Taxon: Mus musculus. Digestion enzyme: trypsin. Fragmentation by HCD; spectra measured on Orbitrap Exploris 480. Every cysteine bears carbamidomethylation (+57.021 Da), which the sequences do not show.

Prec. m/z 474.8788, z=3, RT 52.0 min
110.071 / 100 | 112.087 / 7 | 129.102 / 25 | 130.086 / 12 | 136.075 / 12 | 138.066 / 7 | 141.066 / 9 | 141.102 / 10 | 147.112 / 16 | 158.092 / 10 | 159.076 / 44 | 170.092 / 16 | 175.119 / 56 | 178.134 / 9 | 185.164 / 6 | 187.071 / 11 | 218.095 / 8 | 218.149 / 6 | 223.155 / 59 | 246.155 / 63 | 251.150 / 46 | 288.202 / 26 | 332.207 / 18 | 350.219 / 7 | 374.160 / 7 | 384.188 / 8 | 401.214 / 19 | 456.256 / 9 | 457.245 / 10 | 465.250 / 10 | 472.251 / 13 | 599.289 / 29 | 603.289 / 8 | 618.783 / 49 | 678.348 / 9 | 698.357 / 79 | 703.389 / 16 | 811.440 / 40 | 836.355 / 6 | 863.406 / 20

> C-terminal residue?
Arginine, symbol R.

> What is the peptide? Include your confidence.
DAGCRPYMAPER - 0.99

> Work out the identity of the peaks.
| m/z | ion |
|---|---|
| 112.087 | R-NH3 immonium |
| 136.075 | Y immonium |
| 158.092 | y1-NH3 |
| 159.076 | a2 |
| 175.119 | y1 |
| 187.071 | b2 |
| 374.160 | GCR internal |
| 384.188 | y3-NH3 |
| 401.214 | y3 |
| 472.251 | y4 |
| 603.289 | y5 |
| 618.783 | y10²⁺ |
| 863.406 | y7 |